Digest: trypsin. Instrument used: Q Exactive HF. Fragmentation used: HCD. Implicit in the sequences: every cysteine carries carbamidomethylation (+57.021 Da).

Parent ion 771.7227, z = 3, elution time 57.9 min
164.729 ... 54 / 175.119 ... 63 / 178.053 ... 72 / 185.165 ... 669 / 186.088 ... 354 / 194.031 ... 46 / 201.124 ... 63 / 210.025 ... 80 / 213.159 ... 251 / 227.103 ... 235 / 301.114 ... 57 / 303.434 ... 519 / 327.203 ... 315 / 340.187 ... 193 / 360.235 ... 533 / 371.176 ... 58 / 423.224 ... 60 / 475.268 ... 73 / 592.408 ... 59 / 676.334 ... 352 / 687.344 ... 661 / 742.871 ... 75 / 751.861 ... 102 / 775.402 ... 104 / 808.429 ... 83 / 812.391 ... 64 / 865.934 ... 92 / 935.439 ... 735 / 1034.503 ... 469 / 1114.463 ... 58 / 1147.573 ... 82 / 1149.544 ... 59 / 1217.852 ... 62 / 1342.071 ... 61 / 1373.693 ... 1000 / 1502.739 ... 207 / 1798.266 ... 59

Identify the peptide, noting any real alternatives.
1. VLNANADIEPELVCVNSN[Deamidated]GKR - 0.98

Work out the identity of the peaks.
175.12 (y(1)); 185.17 (a(2)); 186.09 (internal NA); 213.16 (b(2)); 227.10 (internal EP); 301.11 (internal NAD); 327.20 (b(3)); 340.19 (internal IEP); 360.24 (y(3)); 475.27 (y(4)); 676.33 (y(6)); 687.34 (y(12)(2+)); 742.87 (y(13)-H2O(2+)); 751.86 (y(13)(2+)); 775.40 (y(7)); 865.93 (y(15)(2+)); 935.44 (y(8)); 1034.50 (y(9)); 1147.57 (y(10)); 1149.54 (b(11)-NH3); 1373.69 (y(12)); 1502.74 (y(13))

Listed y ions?
y1, y3, y4, y6, y7, y8, y9, y10, y12, y13 and y15.